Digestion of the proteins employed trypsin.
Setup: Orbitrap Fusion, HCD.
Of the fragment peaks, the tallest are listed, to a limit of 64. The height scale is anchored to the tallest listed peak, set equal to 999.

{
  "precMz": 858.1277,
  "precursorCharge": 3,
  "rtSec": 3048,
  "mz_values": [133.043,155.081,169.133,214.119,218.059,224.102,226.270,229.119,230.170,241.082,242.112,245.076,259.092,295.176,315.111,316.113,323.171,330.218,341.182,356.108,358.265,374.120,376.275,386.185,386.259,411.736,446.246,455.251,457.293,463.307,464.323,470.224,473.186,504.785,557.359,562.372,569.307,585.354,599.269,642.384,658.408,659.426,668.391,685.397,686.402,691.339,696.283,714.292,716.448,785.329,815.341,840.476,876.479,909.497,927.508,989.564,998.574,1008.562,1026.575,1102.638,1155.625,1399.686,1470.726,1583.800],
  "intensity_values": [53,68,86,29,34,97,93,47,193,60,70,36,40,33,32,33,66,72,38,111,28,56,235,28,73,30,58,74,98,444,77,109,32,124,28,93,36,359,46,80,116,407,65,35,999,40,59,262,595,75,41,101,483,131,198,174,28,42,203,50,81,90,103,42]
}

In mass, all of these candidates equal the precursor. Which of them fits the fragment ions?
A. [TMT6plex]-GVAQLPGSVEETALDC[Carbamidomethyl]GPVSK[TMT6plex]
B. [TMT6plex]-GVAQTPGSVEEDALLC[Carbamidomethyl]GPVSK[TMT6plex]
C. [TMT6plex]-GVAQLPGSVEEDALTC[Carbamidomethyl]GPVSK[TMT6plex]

Chosen: B ([TMT6plex]-GVAQTPGSVEEDALLC[Carbamidomethyl]GPVSK[TMT6plex]). Matches among the b and y ions: 10 for A, 20 for B and 10 for C.

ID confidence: 99%
Identified fragments: b5+ = 686.402; y5+ = 716.448; y6+ = 876.479; y2+ = 463.307; y4+ = 659.426; b4+ = 585.354; y1+ = 376.275; b9+ = 1026.575; b8+ = 927.508; intact tag = 230.170; y7+ = 989.564; b8-H2O+ = 909.497; a5+ = 658.408; internal EED-H2O = 356.108; internal PGSVE = 470.224; b13+ = 1470.726; b7+ = 840.476; b3+ = 457.293; internal PGS-H2O = 224.102; y3+ = 562.372; b12+ = 1399.686; b10+ = 1155.625; b2+ = 386.259; y4++ = 330.218; internal PGS = 242.112; internal PG = 155.081; b5-H2O+ = 668.391; internal EE-H2O = 241.082; internal EED = 374.120; immonium C(cam) = 133.043; y8+ = 1102.638; internal VE = 229.119; internal PGSVEE = 599.269; b14+ = 1583.800; b9-H2O+ = 1008.562; internal EE = 259.092; internal PGSV = 341.182; internal ED = 245.076; internal C[Carbamidomethyl]G = 218.059; internal EDA = 316.113; internal C[Carbamidomethyl]GP = 315.111; internal VEED = 473.186; a4+ = 557.359; a9+ = 998.574; a2+ = 358.265